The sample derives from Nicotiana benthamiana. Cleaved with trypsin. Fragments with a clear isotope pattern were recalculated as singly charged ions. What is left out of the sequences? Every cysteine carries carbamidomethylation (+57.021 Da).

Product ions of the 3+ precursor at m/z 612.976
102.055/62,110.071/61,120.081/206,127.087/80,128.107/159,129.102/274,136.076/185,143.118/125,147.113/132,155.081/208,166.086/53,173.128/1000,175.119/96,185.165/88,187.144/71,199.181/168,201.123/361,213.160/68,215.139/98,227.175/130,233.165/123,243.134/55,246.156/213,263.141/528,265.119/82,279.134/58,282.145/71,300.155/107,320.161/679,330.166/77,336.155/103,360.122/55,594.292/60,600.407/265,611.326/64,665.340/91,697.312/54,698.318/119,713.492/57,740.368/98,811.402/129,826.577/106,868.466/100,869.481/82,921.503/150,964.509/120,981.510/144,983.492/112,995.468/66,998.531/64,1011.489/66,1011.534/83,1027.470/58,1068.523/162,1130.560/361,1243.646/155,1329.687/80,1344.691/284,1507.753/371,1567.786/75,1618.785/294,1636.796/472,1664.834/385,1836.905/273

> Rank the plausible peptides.
SLEYTIFDKELHDAR
Estimated probability: 99%
Lower-ranked matches: none found

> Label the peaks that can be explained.
immonium E (102.055) | immonium H (110.071) | immonium F (120.081) | immonium Y (136.076) | a2 (173.128) | y1 (175.119) | TI-CO internal (187.144) | b2 (201.123) | TI internal (215.139) | LE internal (243.134) | y2 (246.156) | YT internal (265.119) | b3 (330.166) | y5 (611.326) | y6 (740.368) | y7 (868.466) | y8 (983.492) | y9 (1130.560) | y10 (1243.646) | y11 (1344.691) | y12 (1507.753) | y13-H2O (1618.785) | y13 (1636.796) | p (1836.905)

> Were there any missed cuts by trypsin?
1, located after K9.